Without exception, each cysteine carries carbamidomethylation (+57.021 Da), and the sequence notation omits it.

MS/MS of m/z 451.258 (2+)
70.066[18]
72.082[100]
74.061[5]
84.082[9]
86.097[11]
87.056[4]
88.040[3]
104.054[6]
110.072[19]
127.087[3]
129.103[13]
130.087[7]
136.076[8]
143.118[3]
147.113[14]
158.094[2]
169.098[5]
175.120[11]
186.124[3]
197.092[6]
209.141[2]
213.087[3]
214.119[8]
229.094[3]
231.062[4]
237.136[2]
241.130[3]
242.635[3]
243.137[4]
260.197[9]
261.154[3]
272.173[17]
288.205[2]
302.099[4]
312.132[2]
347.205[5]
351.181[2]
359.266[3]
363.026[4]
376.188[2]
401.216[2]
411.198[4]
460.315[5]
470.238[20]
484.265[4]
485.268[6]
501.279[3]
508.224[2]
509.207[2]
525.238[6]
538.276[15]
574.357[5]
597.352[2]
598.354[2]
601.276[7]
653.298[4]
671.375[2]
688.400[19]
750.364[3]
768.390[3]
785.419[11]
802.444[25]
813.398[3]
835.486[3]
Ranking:
1. VNNNTVLK: secure
Bonds covered: 7 of 7
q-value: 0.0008
Order not fixed by the main ion series: none
Ion assignments:
m/z 72.082: Imm-V
m/z 802.444: y7
m/z 688.400: y6
m/z 147.113: y1
m/z 129.103: y1-H2O
m/z 86.097: Imm-L/I
m/z 785.419: y7-NH3
m/z 84.082: Imm-K-NH3
m/z 260.197: y2
m/z 214.119: b2
m/z 130.087: y1-NH3
m/z 197.092: b2-NH3
m/z 525.238: b5-H2O
m/z 574.357: y5
m/z 74.061: Imm-T
m/z 460.315: y4
m/z 87.056: Imm-N
m/z 186.124: a2
m/z 229.094: int(NN)
m/z 359.266: y3
m/z 671.375: y6-NH3

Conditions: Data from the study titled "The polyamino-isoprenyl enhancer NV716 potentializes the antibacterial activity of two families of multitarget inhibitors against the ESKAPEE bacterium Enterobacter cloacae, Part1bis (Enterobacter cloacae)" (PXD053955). Source organism: Enterobacter cloacae. Sample conditions: strain: ATCC 23355; material: cell lysate; extract: streptavidin enrichment of click-labelled proteins. The sample was digested using trypsin. Measurements were performed with Q Exactive Plus as the instrument. Charge deconvolution was applied to those fragments whose charge was readable.